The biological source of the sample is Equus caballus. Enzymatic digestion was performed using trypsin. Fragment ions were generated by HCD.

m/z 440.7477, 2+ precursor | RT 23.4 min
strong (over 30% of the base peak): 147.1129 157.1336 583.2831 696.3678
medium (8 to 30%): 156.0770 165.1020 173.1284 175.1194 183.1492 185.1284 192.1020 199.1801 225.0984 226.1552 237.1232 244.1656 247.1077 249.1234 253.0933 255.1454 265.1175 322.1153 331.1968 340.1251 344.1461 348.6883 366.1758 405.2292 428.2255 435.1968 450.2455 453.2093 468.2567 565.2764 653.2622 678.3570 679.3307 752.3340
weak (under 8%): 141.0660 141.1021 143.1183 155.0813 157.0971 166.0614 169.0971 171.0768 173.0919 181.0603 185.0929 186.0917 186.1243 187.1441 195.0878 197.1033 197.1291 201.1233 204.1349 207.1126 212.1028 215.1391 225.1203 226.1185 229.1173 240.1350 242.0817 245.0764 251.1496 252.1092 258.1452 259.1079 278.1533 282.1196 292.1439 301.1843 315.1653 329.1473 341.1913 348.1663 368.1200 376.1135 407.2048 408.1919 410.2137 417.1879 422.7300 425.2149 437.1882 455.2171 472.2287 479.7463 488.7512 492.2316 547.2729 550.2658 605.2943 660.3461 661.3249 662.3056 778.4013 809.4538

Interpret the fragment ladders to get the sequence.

The precursor ion at m/z 440.7477 carries charge 2+, so its neutral mass is 879.481 Da.

Reading from the C-terminal end, the y series starts at water plus a proton (19.018):
y1 147.1129: +128.0951 = K
y2 244.1656: +97.0527 = P
y3 331.1968: +87.0312 = S
y4 468.2567: +137.0599 = H
y5 583.2831: +115.0264 = D
y6 696.3678: +113.0847 = L/I
y7 809.4538: +113.0860 = L/I
From the final y ion to the full peptide (MH+): 71.03 = A

For the matched peptide, ALIDHSPK, the calculated mass is 879.481 Da. The masses do not tell L from I, so that choice is not read from the ladders.

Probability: 0.99
Identified fragments: y_1 = 147.1129, int(SP-CO) = 157.0971, a_2 = 157.1336, int(SP) = 185.0929, b_2 = 185.1284, int(HS-CO) = 197.1033, int(ID-CO) = 201.1233, int(HS) = 225.0984, y_4-NH3 2+ = 226.1185, y_2-H2O = 226.1552, int(ID) = 229.1173, y_2 = 244.1656, int(DH) = 253.0933, y_5 2+ = 292.1439, int(DHS-H2O) = 322.1153, y_3 = 331.1968, int(DHS) = 340.1251, y_6 2+ = 348.6883, int(IDH) = 366.1758, y_7 2+ = 405.2292, y_4-H2O = 450.2455, int(IDHS) = 453.2093, y_4 = 468.2567, y_5-H2O = 565.2764, y_5 = 583.2831, y_6-H2O = 678.3570, y_6 = 696.3678, y_7 = 809.4538